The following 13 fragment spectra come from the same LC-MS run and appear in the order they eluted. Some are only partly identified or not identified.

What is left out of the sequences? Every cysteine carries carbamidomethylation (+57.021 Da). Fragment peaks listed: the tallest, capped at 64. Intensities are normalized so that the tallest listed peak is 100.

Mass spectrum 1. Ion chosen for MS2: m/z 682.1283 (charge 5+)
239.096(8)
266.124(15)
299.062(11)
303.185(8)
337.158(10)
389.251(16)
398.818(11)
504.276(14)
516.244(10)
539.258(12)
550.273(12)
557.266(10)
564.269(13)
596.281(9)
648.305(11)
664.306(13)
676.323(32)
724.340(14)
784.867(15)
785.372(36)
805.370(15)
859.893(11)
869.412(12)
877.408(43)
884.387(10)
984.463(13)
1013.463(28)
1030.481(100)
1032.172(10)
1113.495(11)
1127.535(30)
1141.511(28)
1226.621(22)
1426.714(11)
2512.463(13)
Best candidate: AEIENNLEREEVVQGQTTAHQPQEGDDNKK, probability 0.90
Error: +0.5 ppm
Assignments: 389.251: y3, 504.276: y4, 676.323: y6, 805.370: y7, 1030.481: y9, 648.305: y11^2+, 784.867: y14^2+, 877.408: y16^2+, 664.306: b11^2+, 1013.463: y9-17, 1141.511: y10-17, 266.124: internal HQ

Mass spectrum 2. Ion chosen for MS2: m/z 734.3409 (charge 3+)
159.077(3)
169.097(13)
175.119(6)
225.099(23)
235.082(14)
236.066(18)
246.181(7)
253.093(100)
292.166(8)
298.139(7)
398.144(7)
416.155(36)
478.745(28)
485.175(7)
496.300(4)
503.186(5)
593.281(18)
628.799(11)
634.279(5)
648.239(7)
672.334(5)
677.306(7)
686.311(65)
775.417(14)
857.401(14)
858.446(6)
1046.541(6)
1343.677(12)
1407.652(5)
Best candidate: DHYSYKPAETSM[Oxidation]SAEELVK, probability 0.90
Error: +0.7 ppm
Assignments: 246.181: y2, 775.417: y7, 1407.652: y13, 253.093: b2, 416.155: b3, 503.186: b4, 235.082: b2-18, 398.144: b3-18, 485.175: b4-18, 648.239: b5-18, 225.099: a2, 159.077: internal SA, 169.097: internal PA, 292.166: internal YK, 298.139: internal PAE

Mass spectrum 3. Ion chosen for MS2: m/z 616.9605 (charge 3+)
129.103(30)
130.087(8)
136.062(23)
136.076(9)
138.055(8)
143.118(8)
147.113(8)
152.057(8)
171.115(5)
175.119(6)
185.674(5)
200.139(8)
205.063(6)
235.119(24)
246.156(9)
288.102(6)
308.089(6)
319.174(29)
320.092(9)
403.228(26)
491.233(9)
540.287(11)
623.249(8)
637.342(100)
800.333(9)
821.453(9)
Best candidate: M[Oxidation]S[Phospho]ATNIGSGIAIPHANAK, probability 0.45; M[Oxidation]SATNIGS[Phospho]GIAIPHANAK, probability 0.30; M[Oxidation]SAT[Phospho]NIGSGIAIPHANAK, probability 0.15
Assignments (first sequence): 147.113: y1, 403.228: y4, 540.287: y5, 637.342: y6, 319.174: y6^2+, 821.453: y8, 129.103: y1-18, 130.087: y1-17, 200.139: y2-18, 288.102: b3-98, 235.119: internal PH, 491.233: internal PHANA

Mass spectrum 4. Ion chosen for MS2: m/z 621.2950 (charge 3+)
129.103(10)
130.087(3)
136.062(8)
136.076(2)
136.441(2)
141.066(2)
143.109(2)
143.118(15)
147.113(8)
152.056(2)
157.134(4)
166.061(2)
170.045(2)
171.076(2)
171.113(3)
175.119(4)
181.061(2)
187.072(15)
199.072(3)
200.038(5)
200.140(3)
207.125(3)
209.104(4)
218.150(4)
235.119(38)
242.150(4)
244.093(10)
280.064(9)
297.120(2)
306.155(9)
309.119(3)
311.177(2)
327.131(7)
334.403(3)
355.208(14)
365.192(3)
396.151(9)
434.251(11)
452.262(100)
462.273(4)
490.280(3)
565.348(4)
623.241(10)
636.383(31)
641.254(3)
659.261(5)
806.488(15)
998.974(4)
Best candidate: ES[Phospho]QSSTGIGEGIAIPHAK, probability 0.45; ESQSS[Phospho]TGIGEGIAIPHAK, probability 0.20; ESQS[Phospho]STGIGEGIAIPHAK, probability 0.15; ESQSST[Phospho]GIGEGIAIPHAK, probability 0.15
Assignments (first sequence): 147.113: y1, 218.150: y2, 355.208: y3, 452.262: y4, 565.348: y5, 636.383: y6, 806.488: y8, 129.103: y1-18, 130.087: y1-17, 200.140: y2-18, 434.251: y4-18, 199.072: b2-98, 327.131: b3-98, 659.261: b7-98, 143.118: internal GI-28, 171.113: internal GI, 187.072: internal GE, 207.125: internal PH-28, 209.104: internal HA, 235.119: internal PH, 242.150: internal GIA, 244.093: internal GEG, 306.155: internal PHA

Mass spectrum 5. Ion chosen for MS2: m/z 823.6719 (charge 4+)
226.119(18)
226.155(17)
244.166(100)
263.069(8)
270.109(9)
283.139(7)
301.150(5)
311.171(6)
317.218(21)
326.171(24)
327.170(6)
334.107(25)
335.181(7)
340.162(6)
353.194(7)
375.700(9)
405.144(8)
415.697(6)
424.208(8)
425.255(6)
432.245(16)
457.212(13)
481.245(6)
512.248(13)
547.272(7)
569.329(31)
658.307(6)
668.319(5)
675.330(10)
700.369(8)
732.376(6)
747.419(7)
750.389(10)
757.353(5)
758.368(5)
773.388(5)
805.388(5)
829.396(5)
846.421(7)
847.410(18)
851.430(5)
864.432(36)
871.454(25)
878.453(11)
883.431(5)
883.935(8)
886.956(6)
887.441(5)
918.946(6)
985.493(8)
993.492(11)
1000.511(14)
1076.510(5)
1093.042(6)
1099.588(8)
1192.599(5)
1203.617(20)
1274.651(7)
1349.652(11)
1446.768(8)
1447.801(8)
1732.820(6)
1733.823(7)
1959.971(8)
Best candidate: HSKPTQANPQGGISNQEAPIHVSNVMPLDPK, probability 0.90
Error: +3.6 ppm
Assignments: 244.166: y2, 569.329: y5, 700.369: y6, 1000.511: y9, 1099.588: y10, 1446.768: y13, 353.194: b3, 750.389: b7, 375.700: b7^2+, 864.432: b8, 481.245: b9^2+, 226.155: y2-18, 335.181: b3-18, 732.376: b7-18, 846.421: b8-18, 847.410: b8-17, 424.208: b8-17^2+, 283.139: internal ANP, 301.150: internal TQA, 326.171: internal PLD, 340.162: internal NPQ, 457.212: internal MPLD, 512.248: internal PTQAN

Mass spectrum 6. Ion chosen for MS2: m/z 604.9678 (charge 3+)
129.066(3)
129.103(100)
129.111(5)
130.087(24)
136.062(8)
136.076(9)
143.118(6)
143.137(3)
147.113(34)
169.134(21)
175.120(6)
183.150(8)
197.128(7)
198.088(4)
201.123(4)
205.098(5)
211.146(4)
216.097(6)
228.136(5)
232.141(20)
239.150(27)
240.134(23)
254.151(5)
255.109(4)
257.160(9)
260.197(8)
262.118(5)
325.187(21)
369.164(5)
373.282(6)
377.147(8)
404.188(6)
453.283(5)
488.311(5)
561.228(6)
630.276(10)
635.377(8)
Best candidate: KQPVQSNT[Phospho]TNFDILK, probability 0.40; KQPVQSNTT[Phospho]NFDILK, probability 0.35; KQPVQS[Phospho]NTTNFDILK, probability 0.25
Assignments (first sequence): 147.113: y1, 260.197: y2, 373.282: y3, 488.311: y4, 635.377: y5, 257.160: b2, 453.283: b4, 129.103: y1-18, 130.087: y1-17, 239.150: b2-18, 240.134: b2-17, 325.187: internal QPV, 377.147: internal NFD

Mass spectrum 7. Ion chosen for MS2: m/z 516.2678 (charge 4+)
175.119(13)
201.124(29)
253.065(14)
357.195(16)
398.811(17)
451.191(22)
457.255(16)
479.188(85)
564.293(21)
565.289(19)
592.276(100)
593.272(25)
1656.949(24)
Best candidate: [Gln->pyro-Glu]-QETHLPVFVDVTHSTGRR, probability 0.90
Error: +1.4 ppm
Assignments: 175.119: y1, 357.195: y6^2+, 457.255: y8^2+, 564.293: y10^2+, 479.188: b4, 592.276: b5, 451.191: a4, 201.124: internal VT

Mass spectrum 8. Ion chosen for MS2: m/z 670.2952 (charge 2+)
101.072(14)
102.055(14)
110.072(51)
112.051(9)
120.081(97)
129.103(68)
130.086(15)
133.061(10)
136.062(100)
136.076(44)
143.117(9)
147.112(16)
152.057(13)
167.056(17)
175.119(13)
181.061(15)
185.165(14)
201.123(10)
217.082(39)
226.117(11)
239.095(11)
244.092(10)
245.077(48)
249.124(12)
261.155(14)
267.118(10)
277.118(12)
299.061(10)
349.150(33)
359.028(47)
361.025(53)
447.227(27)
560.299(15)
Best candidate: DEFEQMIADNK, probability 0.99
Error: -0.2 ppm
Assignments: 147.112: y1, 261.155: y2, 560.299: y5, 245.077: b2, 129.103: y1-18, 130.086: y1-17, 217.082: a2, 101.072: imm(Q), 102.055: imm(E), 120.081: imm(F)

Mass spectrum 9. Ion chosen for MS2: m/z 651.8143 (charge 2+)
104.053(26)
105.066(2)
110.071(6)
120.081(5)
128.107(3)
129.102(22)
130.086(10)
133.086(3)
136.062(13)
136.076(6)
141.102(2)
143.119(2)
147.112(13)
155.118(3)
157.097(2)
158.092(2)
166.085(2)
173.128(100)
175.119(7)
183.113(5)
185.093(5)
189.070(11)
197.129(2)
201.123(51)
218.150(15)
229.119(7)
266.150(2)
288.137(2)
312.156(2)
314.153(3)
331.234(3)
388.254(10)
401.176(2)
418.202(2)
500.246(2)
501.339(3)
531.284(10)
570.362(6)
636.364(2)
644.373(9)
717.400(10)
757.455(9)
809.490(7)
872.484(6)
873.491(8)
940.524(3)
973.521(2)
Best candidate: SIMGVM[Oxidation]S[Phospho]LGIAK, probability 0.99
Error: +1.2 ppm
Assignments: 147.112: y1, 218.150: y2, 331.234: y3, 388.254: y4, 501.339: y5, 201.123: b2, 129.102: y1-18, 130.086: y1-17, 570.362: y6-98, 717.400: y7-98, 873.491: y9-98, 183.113: b2-18, 314.153: b3-18, 173.128: a2, 157.097: internal GV, 189.070: internal MG, 288.137: internal MGV, 104.053: imm(M)
Likely also present: DLTTDLIINER, charge 2, m/z 651.85; its peaks: 175.119: y1, 229.119: b2, 418.202: y3, 531.284: y4, 644.373: y5, 757.455: y6, 872.484: y7

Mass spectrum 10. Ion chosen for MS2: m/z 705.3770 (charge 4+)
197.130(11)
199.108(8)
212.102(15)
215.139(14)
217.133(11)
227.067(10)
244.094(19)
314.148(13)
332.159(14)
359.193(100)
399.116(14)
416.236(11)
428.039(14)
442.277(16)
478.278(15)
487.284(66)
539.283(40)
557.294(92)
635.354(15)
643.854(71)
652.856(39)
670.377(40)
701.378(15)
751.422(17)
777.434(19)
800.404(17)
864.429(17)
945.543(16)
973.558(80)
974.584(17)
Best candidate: RITAPHTPVPFSPVLEDQYLPTPDK, probability 0.90
Error: +3.1 ppm
Assignments: 359.193: y3, 557.294: y5, 670.377: y6, 442.277: b4, 777.434: b7, 973.558: b9, 487.284: b9^2+, 652.856: b12^2+, 539.283: y5-18, 478.278: b9-18^2+, 643.854: b12-18^2+, 197.130: internal PV, 199.108: internal TP, 215.139: internal IT, 244.094: internal DQ, 314.148: internal PFS-18, 332.159: internal PFS

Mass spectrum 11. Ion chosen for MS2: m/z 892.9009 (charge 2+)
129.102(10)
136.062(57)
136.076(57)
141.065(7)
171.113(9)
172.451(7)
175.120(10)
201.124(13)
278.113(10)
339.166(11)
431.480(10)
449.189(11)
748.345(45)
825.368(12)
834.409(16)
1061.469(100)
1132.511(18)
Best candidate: GGYFDLAPTDLGENCR, probability 0.90
Error: +2.1 ppm
Assignments: 175.120: y1, 449.189: y3, 748.345: y6, 1061.469: y9, 1132.511: y10, 278.113: b3, 171.113: internal LG, 136.076: imm(Y)

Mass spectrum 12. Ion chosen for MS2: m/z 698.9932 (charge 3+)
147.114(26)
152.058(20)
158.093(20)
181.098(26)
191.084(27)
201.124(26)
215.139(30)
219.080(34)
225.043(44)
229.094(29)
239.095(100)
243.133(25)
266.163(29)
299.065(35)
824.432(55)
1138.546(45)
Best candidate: NNEDLEELENAIYTYHK, probability 0.90
Error: +1.7 ppm
Assignments: 147.114: y1, 824.432: y6, 1138.546: y9, 229.094: b2, 266.163: y2-18

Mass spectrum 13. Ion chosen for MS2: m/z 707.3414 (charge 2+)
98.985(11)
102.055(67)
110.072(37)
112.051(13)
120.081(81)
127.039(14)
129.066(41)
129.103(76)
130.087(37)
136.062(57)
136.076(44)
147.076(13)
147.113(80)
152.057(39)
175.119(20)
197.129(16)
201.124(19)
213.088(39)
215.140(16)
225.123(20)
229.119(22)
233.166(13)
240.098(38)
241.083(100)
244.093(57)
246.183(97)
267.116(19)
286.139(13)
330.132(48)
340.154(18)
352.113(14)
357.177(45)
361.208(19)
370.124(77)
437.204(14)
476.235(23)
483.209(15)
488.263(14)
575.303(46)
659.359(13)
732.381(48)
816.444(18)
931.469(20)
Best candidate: [Gln->pyro-Glu]-QEELDQIVDDVK, probability 0.99
Error: +0.8 ppm
Assignments: 147.113: y1, 246.183: y2, 361.208: y3, 476.235: y4, 575.303: y5, 816.444: y7, 931.469: y8, 241.083: b2, 370.124: b3, 483.209: b4, 129.103: y1-18, 130.087: y1-17, 352.113: b3-18, 213.088: a2, 330.132: internal VDD, 357.177: internal LDQ, 102.055: imm(E)

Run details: Sample origin: Bacillus subtilis. For digestion, trypsin was used. Spectrometer: TripleTOF 5600.